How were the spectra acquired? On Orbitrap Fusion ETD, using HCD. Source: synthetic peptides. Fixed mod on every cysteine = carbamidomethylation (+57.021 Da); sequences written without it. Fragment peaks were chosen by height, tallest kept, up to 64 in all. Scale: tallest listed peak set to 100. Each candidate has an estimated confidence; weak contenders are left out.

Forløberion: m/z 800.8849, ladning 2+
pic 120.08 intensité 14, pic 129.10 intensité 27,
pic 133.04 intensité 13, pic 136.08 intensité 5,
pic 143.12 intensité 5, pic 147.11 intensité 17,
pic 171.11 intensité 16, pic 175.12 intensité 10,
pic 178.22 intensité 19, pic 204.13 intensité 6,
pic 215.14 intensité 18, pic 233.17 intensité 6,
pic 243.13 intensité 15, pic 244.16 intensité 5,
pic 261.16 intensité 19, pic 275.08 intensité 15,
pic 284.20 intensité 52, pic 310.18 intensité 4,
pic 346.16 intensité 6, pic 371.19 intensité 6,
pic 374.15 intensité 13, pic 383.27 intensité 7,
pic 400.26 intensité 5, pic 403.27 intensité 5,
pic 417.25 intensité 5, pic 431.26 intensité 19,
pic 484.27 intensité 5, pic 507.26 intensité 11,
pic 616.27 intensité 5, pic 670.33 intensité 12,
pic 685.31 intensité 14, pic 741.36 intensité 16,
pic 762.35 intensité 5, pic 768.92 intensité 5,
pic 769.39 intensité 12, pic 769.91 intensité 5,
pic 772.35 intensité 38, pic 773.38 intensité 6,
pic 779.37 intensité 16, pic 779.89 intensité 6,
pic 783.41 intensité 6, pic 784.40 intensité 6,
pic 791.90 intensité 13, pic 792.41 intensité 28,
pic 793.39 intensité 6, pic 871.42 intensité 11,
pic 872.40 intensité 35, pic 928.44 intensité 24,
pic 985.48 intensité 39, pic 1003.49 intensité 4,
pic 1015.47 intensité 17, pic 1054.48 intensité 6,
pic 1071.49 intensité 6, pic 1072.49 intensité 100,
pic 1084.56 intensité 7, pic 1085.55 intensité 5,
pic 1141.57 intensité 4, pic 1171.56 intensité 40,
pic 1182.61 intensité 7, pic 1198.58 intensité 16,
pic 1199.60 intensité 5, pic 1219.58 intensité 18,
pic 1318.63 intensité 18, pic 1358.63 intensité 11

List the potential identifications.
LECGGVIMAYCSLK
How sure: 99%
Competing matches: none

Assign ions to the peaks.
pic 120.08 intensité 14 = ?, pic 129.10 intensité 27 = y(1)-H2O,
pic 133.04 intensité 13 = Imm-C(cam), pic 136.08 intensité 5 = Imm-Y,
pic 143.12 intensité 5 = ?, pic 147.11 intensité 17 = y(1),
pic 171.11 intensité 16 = ?, pic 175.12 intensité 10 = ?,
pic 178.22 intensité 19 = ?, pic 204.13 intensité 6 = ?,
pic 215.14 intensité 18 = a(2), pic 233.17 intensité 6 = ?,
pic 243.13 intensité 15 = b(2), pic 244.16 intensité 5 = ?,
pic 261.16 intensité 19 = ?, pic 275.08 intensité 15 = internal CGG,
pic 284.20 intensité 52 = ?, pic 310.18 intensité 4 = ?,
pic 346.16 intensité 6 = ?, pic 371.19 intensité 6 = ?,
pic 374.15 intensité 13 = internal CGGV, pic 383.27 intensité 7 = ?,
pic 400.26 intensité 5 = ?, pic 403.27 intensité 5 = ?,
pic 417.25 intensité 5 = ?, pic 431.26 intensité 19 = ?,
pic 484.27 intensité 5 = ?, pic 507.26 intensité 11 = y(4),
pic 616.27 intensité 5 = b(6), pic 670.33 intensité 12 = y(5),
pic 685.31 intensité 14 = ?, pic 741.36 intensité 16 = y(6),
pic 762.35 intensité 5 = ?, pic 768.92 intensité 5 = ?,
pic 769.39 intensité 12 = ?, pic 769.91 intensité 5 = ?,
pic 772.35 intensité 38 = ?, pic 773.38 intensité 6 = ?,
pic 779.37 intensité 16 = ?, pic 779.89 intensité 6 = ?,
pic 783.41 intensité 6 = ?, pic 784.40 intensité 6 = ?,
pic 791.90 intensité 13 = ?, pic 792.41 intensité 28 = ?,
pic 793.39 intensité 6 = ?, pic 871.42 intensité 11 = ?,
pic 872.40 intensité 35 = y(7), pic 928.44 intensité 24 = ?,
pic 985.48 intensité 39 = y(8), pic 1003.49 intensité 4 = ?,
pic 1015.47 intensité 17 = ?, pic 1054.48 intensité 6 = ?,
pic 1071.49 intensité 6 = ?, pic 1072.49 intensité 100 = ?,
pic 1084.56 intensité 7 = y(9), pic 1085.55 intensité 5 = y(9) M+1,
pic 1141.57 intensité 4 = y(10), pic 1171.56 intensité 40 = ?,
pic 1182.61 intensité 7 = ?, pic 1198.58 intensité 16 = y(11),
pic 1199.60 intensité 5 = y(11) M+1, pic 1219.58 intensité 18 = ?,
pic 1318.63 intensité 18 = ?, pic 1358.63 intensité 11 = y(12)

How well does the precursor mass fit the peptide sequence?
The calculated m/z comes out at 800.8802, for an error of +5.8 ppm.

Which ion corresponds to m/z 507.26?
For m/z 507.26, the assignment is y(4): the last 4 residues (CSLK), charge 1+.

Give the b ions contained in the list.
b2 and b6.